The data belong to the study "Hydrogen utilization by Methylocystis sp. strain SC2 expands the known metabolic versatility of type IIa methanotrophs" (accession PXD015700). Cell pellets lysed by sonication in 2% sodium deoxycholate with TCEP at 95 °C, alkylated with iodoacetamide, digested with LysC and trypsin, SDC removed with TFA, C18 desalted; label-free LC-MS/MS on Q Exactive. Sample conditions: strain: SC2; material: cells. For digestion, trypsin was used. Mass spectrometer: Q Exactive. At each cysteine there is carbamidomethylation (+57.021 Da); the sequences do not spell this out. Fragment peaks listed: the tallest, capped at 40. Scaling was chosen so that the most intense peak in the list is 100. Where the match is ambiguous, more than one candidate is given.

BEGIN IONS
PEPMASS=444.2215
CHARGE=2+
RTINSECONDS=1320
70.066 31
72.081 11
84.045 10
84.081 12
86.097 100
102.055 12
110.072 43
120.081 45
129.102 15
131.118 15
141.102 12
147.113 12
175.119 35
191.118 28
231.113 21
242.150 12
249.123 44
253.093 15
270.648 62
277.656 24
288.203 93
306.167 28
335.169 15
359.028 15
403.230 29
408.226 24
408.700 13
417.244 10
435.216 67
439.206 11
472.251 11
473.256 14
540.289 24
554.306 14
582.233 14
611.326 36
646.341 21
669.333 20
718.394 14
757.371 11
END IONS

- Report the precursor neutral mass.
  Evaluating 2 × (m/z − 1.00728) gives 886.428 Da.

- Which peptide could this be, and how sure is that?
  * EFAHDIR - 98%

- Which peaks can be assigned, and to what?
  * 175.119 = y1
* 288.203 = y2
* 403.230 = y3
* 540.289 = y4
* 270.648 = y4²⁺
* 611.326 = y5
* 306.167 = y5²⁺
* 582.233 = b5-H2O
* 102.055 = a1
* 249.123 = a2
* 435.216 = precursor-H2O²⁺
* 253.093 = int. HD
* 84.045 = Imm-E-H2O
* 86.097 = Imm-L/I
* 110.072 = Imm-H
* 120.081 = Imm-F

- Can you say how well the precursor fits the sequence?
  The calculated m/z comes out at 444.2221, for an error of -1.4 ppm.

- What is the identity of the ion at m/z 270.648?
  Assignment for m/z 270.648: y4²⁺, i.e. the last 4 residues (HDIR), charge 2+.

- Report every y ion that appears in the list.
  y1, y2, y3, y4 and y5.

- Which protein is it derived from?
  Adenosine kinase (F7D13_08790, A0ABX6EHK6, Methylocystis rosea), residues 90 to 96; it is shared, with other genes numbering 1.